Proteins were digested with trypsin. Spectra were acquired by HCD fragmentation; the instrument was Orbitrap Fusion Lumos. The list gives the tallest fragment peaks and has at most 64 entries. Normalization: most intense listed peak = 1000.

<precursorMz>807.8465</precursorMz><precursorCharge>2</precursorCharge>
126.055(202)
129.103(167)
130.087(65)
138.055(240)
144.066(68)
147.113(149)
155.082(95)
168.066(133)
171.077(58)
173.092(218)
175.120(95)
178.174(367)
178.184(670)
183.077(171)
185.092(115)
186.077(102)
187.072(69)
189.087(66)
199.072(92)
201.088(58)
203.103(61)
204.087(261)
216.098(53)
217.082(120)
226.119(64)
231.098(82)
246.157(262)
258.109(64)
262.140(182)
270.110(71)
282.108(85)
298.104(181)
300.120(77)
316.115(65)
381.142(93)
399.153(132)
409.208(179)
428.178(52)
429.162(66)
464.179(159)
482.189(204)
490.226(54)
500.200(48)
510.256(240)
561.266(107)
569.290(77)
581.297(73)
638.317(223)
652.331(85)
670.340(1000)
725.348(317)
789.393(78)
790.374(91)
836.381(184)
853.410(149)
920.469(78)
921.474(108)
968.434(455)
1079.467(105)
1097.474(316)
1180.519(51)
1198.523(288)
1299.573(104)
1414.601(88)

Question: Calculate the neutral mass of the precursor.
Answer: First m/z − 1.00728, then × 2: 1613.678 Da.

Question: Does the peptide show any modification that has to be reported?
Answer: No modifications to list.

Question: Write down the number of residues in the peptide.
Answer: It contains 15 residues.

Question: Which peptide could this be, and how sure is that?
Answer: EADTTEDQSGATFDK
Probability correct: 0.99

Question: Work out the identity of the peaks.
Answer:
- y1-H2O, 129.10
- y1-NH3, 130.09
- y1, 147.11
- a2, 173.09
- b2-H2O, 183.08
- internal-TT-H2O, 185.09
- internal-AD, 187.07
- internal-DT-CO, 189.09
- internal-DT-H2O, 199.07
- b2, 201.09
- internal-TT, 203.10
- internal-QS, 216.10
- internal-DT, 217.08
- internal-TE, 231.10
- y2, 262.14
- b3-H2O, 298.10
- b3, 316.12
- b4-H2O, 399.15
- y3, 409.21
- b5-H2O, 500.20
- y4, 510.26
- y5, 581.30
- y6, 638.32
- y7, 725.35
- y8-NH3, 836.38
- y8, 853.41
- y9, 968.43
- y10-H2O, 1079.47
- y10, 1097.47
- y11-H2O, 1180.52
- y11, 1198.52
- y12, 1299.57
- y13, 1414.60

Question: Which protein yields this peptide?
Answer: Sodium/potassium-transporting ATPase subunit alpha-2 (ATP1A2, P24797, Gallus gallus), residues 394 to 408; it is shared, with other genes numbering 3.

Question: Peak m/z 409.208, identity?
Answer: m/z 409.208: y3, the last 3 residues (FDK), charge 1+.

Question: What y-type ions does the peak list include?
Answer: y1, y2, y3, y4, y5, y6, y7, y8, y9, y10, y11, y12 and y13.